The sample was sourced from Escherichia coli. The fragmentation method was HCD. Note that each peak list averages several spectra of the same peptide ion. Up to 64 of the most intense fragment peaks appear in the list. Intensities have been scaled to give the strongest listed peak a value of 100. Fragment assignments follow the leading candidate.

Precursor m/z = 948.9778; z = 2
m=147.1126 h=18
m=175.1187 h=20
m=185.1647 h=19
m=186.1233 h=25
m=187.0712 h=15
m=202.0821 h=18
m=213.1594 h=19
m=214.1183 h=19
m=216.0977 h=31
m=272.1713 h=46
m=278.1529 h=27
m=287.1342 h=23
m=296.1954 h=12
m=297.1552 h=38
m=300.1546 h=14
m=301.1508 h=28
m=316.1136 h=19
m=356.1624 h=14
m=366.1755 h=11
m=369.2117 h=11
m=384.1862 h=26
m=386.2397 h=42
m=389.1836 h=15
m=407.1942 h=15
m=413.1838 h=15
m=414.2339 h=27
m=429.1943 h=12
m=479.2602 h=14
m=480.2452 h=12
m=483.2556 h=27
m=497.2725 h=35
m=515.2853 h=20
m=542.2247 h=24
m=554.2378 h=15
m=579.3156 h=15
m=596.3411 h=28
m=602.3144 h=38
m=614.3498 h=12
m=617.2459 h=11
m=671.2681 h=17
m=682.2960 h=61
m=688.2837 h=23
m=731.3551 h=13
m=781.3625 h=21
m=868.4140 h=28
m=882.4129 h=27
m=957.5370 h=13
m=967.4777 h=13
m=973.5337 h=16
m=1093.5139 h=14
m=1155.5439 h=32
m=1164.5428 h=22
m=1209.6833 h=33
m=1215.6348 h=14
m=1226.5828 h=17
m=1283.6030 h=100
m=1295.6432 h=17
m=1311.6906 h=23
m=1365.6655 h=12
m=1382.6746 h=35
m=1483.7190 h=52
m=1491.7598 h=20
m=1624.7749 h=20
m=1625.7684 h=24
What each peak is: 602.3144: y6+ | 731.3551: y7+ +E | 868.4140: y8+ +H | 967.4777: y9+ +V | 1155.5439: y11+ +GM | 1226.5828: y12+ +A | 1283.6030: y13+ +G | 1382.6746: y14+ +V | 1483.7190: y15+ +T | 414.2339: b4+ | 515.2853: b5+ +T | 614.3498: b6+ +V | 1295.6432: b13+ | 1491.7598: b15+ +PV | 301.1508: y3-H2O+ | 297.1552: b3-H2O+ | 497.2725: b5-H2O+ | 596.3411: b6-H2O+ | 386.2397: a4+ | 287.1342: int(SQA) | 366.1755: int(VHE) | 483.2556: int(PVSQA)
Best match: LSNVTVGAGMVHEPVSQAT
Confidence in the match: firm
Mods: none; Calculated monoisotopic mass: 1895.9411 Da; Bonds covered: 10 of 18; Taxon: Escherichia coli; Stretches of unproven order: L1-V4, G9-M10, P14-V15, S16-T19